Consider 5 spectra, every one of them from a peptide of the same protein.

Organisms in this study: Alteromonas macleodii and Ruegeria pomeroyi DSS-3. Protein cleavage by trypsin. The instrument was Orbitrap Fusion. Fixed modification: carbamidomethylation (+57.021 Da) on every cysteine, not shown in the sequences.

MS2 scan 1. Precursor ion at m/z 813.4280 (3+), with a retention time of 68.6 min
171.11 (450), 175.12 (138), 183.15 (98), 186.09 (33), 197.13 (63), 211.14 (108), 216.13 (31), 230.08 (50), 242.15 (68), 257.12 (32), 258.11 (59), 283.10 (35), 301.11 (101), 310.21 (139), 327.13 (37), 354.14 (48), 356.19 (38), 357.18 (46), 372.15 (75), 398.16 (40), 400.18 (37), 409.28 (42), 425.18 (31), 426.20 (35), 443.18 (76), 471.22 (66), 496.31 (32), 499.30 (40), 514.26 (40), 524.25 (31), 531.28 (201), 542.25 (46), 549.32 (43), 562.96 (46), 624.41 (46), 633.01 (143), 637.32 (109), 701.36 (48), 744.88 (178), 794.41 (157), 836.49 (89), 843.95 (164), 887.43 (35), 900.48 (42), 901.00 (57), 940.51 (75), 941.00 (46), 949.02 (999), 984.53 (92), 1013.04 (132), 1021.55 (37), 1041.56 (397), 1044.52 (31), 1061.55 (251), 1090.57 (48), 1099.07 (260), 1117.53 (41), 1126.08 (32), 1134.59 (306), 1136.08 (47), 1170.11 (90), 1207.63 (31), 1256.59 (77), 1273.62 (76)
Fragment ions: 175.12 = y1 | 549.32 = y4 | 1061.55 = y9 | 531.28 = y9(2+) | 1273.62 = y11 | 637.32 = y11(2+) | 701.36 = y12(2+) | 744.88 = y13(2+) | 794.41 = y14(2+) | 843.95 = y15(2+) | 949.02 = y17(2+) | 984.53 = y18(2+) | 1013.04 = y19(2+) | 1041.56 = y20(2+) | 1099.07 = y21(2+) | 1134.59 = y22(2+) | 1170.11 = y23(2+) | 171.11 = b2 | 242.15 = b3 | 357.18 = b4 | 471.22 = b6 | 542.25 = b7 | 1044.52 = y9-NH3 | 1256.59 = y11-NH3 | 940.51 = y17-NH3(2+) | 1090.57 = y21-NH3(2+) | 1126.08 = y22-NH3(2+) | 524.25 = b7-H2O | 514.26 = a7 | 183.15 = int. PI-CO | 186.09 = int. GGA | 211.14 = int. PI | 216.13 = int. SK | 230.08 = int. DGG | 258.11 = int. AAD | 301.11 = int. ADGG | 310.21 = int. PIV | 400.18 = int. QAEA | 409.28 = int. PIVV | 426.20 = int. PQAE | 496.31 = int. PIVVS | 624.41 = int. PIVVSK
Top candidate: VAADGGAPIVVSKPDSPQAEAFRR [confident]

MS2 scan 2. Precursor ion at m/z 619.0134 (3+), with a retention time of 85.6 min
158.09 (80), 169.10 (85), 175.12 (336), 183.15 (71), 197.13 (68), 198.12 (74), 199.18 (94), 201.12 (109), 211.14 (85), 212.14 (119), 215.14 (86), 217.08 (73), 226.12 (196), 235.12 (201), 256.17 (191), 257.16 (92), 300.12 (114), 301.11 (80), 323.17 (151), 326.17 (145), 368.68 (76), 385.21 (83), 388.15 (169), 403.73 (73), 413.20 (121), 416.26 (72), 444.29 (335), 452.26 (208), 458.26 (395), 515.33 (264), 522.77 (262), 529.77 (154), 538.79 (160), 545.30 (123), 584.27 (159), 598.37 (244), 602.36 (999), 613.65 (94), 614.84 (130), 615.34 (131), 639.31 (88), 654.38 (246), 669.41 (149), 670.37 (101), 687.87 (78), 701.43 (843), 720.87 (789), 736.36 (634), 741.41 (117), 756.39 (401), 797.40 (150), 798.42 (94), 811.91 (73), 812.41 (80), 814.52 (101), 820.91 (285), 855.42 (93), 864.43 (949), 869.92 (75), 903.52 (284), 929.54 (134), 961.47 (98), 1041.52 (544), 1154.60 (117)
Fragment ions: 175.12 = y1 | 444.29 = y4 | 515.33 = y5 | 602.36 = y6 | 701.43 = y7 | 814.52 = y8 | 929.54 = y9 | 458.26 = b4 | 654.38 = b6 | 741.41 = b7 | 1041.52 = b10 | 1154.60 = b11 | 158.09 = y1-NH3 | 257.16 = y2-NH3 | 798.42 = y16-H2O(2+) | 301.11 = int. GQD | 388.15 = int. SGQD | 413.20 = int. TDPV | 584.27 = int. PVSGQD
Top candidate: KITDPVSGQDIVSAGIVR [confident]
Probably co-isolated: AALLEQPLDPHAPAAIAR (3+), giving 256.17 = b3 | 598.37 = y6 | 669.41 = y7 | 903.52 = y9

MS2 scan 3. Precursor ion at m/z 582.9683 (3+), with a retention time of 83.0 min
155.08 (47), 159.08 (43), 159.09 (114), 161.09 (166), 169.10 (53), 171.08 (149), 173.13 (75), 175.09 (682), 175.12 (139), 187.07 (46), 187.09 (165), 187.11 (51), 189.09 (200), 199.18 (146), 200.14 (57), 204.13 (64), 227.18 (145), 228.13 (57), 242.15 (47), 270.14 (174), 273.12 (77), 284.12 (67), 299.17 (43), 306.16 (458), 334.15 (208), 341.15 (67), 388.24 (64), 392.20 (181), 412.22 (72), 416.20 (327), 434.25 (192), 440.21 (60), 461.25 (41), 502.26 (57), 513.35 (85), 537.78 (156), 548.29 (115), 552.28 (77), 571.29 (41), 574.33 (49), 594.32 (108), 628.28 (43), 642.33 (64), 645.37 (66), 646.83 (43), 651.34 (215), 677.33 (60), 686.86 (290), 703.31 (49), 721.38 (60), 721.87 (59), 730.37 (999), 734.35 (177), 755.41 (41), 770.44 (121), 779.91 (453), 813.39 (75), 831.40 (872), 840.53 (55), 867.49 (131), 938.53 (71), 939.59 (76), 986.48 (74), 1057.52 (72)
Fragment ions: 175.12 = y1 | 388.24 = y3 | 502.26 = y9(2+) | 537.78 = y10(2+) | 594.32 = y11(2+) | 651.34 = y12(2+) | 686.86 = y13(2+) | 730.37 = y14(2+) | 779.91 = y15(2+) | 189.09 = b2 | 571.29 = y5-NH3 | 642.33 = y6-NH3 | 755.41 = y7-NH3 | 986.48 = y9-NH3 | 1057.52 = y10-NH3 | 721.38 = y14-H2O(2+) | 721.87 = y14-NH3(2+) | 171.08 = b2-H2O | 270.14 = b3-H2O | 161.09 = a2 | 273.12 = int. SAN | 299.17 = int. ANL
Top candidate: STVSANLACALAAEGRR [confident]
Probably co-isolated: FWPGEGVGMGK (2+), giving 204.13 = y2 | 334.15 = b2 | 392.20 = y4 | 548.29 = y6 | 677.33 = y7 | 734.35 = y8 | 831.40 = y9

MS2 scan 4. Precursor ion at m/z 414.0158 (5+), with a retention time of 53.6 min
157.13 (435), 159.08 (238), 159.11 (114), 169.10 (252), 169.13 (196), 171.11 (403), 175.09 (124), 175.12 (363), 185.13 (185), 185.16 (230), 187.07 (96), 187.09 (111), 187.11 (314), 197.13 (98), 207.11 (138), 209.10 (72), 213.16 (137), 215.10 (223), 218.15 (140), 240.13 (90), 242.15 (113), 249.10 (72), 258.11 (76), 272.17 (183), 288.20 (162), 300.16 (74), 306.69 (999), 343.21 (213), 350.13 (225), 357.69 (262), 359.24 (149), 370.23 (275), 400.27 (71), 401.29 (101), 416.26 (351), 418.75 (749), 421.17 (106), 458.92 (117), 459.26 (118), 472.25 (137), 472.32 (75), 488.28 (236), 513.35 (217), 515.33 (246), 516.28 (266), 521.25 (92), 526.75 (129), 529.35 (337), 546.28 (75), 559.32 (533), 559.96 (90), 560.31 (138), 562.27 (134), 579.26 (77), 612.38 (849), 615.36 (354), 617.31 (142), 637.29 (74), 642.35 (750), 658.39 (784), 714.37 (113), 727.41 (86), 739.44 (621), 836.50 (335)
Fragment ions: 175.12 = y1 | 272.17 = y2 | 400.27 = y3 | 513.35 = y4 | 739.44 = y6 | 370.23 = y6(2+) | 836.50 = y7 | 418.75 = y7(2+) | 458.92 = y12(3+) | 516.28 = y14(3+) | 559.96 = y15(3+) | 187.11 = b2 | 169.10 = b2-H2O | 240.13 = b3-H2O | 159.11 = a2 | 459.26 = y12(3+) iso1
Top candidate: VSAMMTAHSDKAPPELKPR [confident]

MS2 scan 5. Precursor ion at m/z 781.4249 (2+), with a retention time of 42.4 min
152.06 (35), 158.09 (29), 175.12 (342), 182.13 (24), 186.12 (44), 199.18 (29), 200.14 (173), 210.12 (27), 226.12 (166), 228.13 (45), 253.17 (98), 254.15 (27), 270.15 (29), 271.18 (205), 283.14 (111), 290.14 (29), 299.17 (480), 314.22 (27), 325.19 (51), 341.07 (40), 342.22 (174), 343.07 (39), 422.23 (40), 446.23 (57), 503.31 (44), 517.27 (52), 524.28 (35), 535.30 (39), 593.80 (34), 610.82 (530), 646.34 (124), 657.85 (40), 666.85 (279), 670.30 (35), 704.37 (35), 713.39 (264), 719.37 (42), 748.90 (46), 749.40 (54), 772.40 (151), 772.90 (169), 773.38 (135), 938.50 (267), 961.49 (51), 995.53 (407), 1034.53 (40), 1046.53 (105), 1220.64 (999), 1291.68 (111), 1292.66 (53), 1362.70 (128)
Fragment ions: 175.12 = y1 | 290.14 = y2 | 446.23 = y4 | 517.27 = y5 | 713.39 = y7 | 938.50 = y9 | 995.53 = y10 | 1220.64 = y12 | 610.82 = y12(2+) | 1291.68 = y13 | 646.34 = y13(2+) | 1362.70 = y14 | 200.14 = b2 | 271.18 = b3 | 342.22 = b4 | 158.09 = y1-NH3 | 182.13 = b2-H2O | 253.17 = b3-H2O | 254.15 = b3-NH3 | 325.19 = b4-NH3 | 704.37 = b8-NH3 | 226.12 = int. PQ | 228.13 = int. VAG | 283.14 = int. PQG
Top candidate: AKAAPQGPQPVAGVDR [confident]

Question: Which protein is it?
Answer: Iron-sulfur cluster carrier protein (SPO1803, Q5LSG5, Ruegeria pomeroyi).

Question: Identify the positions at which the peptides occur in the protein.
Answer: KITDPVSGQDIVSAGIVR (13-30), VSAMMTAHSDKAPPELKPR (73-91), AKAAPQGPQPVAGVDR (92-107), STVSANLACALAAEGRR (121-137), VAADGGAPIVVSKPDSPQAEAFRR (319-342).

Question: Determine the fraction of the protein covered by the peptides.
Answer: Residue count: 94 covered of 353 total (27%).